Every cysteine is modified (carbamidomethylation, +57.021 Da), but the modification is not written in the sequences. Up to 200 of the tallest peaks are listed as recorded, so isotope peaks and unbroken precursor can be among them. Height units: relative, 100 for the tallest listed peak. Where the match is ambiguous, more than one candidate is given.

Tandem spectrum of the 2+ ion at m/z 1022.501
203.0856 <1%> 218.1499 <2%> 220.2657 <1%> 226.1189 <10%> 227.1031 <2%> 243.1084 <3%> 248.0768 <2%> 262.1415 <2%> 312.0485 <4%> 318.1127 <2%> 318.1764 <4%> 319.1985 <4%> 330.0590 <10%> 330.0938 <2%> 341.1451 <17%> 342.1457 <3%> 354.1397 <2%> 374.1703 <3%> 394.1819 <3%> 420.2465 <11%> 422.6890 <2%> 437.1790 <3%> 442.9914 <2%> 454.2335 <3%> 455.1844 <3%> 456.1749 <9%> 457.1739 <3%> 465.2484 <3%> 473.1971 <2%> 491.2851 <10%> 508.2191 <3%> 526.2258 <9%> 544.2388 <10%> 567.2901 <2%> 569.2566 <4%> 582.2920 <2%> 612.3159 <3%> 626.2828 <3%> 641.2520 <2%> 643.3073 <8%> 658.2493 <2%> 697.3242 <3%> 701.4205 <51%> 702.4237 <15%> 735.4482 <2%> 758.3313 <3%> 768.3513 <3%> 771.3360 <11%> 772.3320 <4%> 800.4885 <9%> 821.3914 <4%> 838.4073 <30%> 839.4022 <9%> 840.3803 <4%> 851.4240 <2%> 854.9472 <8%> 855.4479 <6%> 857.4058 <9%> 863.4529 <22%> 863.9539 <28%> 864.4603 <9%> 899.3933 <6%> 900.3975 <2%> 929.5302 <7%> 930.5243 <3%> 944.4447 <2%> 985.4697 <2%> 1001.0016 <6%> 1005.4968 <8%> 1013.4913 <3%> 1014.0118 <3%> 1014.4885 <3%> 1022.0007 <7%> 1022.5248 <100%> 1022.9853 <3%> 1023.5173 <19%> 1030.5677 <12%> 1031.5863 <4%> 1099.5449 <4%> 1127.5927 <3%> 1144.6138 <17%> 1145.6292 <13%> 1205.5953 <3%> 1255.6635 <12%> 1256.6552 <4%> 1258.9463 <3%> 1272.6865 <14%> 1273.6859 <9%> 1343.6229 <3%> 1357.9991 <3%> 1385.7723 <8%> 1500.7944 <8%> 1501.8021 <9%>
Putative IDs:
- AMDPQDLQNTEVPIATTAK picked at isotope +1 (fairly high, 90%)
Theoretical neutral mass: 2041.9990 Da
Explained intensity: 50%
Bonds covered: 14 of 18
Source protein: Rab3 GTPase-activating protein non-catalytic subunit (RAB3GAP2, Q9H2M9)
Position in protein: 1341-1359
Neutral mass: 2042.987 Da (M+1 peak)
Stretches of unproven order: A1-M2, P4-Q5, P13-I14, A18-K19
Ion assignments: 203.0856 b2, 218.1499 y2, 226.1189 PQ internal, 243.1084 QN internal, 318.1127 b3, 319.1985 y3, 341.1451 DPQ internal, 342.1457 DPQ internal isotope, 420.2465 y4, 454.2335 PQDL internal, 456.1749 DPQD internal, 457.1739 DPQD internal isotope, 473.1971 QNTE internal, 491.2851 y5, 582.2920 PQDLQ internal, 658.2493 b6, 701.4205 y7, 702.4237 y7 isotope, 771.3360 b7, 800.4885 y8, 854.9472 y16-NH3^2, 855.4479 y16-NH3^2 isotope, 863.4529 y16^2, 863.9539 y16^2 isotope, 864.4603 y16^2 2nd isotope, 899.3933 b8, 900.3975 b8 isotope, 929.5302 y9, 1013.4913 p-NH3^2, 1030.5677 y10, 1127.5927 y11-NH3, 1144.6138 y11, 1255.6635 y12-NH3, 1272.6865 y12, 1273.6859 y12 isotope, 1385.7723 y13, 1500.7944 y14, 1501.8021 y14 isotope

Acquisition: The sample material stems from Homo sapiens. Experimental condition: material: cell lysate tryptic digest; method: 1D RP UHPLC-MS/MS, 480 min gradient. enzyme=trypsin. Fragmentation: HCD.